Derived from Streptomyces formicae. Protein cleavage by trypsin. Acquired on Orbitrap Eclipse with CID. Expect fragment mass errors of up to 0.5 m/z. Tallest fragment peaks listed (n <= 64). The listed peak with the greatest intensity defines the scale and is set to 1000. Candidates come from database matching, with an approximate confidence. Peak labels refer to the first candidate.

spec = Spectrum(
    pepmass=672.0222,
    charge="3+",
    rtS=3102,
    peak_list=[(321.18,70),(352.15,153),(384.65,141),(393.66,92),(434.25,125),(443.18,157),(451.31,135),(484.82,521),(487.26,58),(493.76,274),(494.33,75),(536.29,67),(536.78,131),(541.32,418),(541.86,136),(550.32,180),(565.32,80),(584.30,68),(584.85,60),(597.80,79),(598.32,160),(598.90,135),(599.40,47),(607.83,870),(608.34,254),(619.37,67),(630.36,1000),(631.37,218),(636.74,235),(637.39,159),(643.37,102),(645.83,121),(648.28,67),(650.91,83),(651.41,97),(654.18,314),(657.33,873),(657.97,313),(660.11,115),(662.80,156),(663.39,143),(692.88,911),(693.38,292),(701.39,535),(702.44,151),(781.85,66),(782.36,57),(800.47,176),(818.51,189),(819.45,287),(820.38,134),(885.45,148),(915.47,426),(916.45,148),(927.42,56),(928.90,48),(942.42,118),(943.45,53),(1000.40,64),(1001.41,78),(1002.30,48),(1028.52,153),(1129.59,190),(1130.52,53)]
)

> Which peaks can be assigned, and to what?
630.36 y6, 701.39 y7 +A, 800.47 y8 +V, 915.47 y9 +D, 1028.52 y10 +I, 1129.59 y11 +T, 565.32 y11^2+, 393.66 b5^2+, 885.45 b6 +V, 443.18 b6^2+, 493.76 b7^2+ +T, 550.32 b8^2+ +I, 607.83 b9^2+ +D, 657.33 b10^2+ +V, 692.88 b11^2+ +A, 541.32 b8-H2O^2+, 598.90 b9-H2O^2+, 819.45 b14-H2O^2+, 631.37 y6 isotope, 702.44 y7 isotope, 916.45 y9 isotope, 1130.52 y11 isotope

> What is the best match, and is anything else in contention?
[+304.2071]-HGEGTVTIDVAPSSSPR, 99%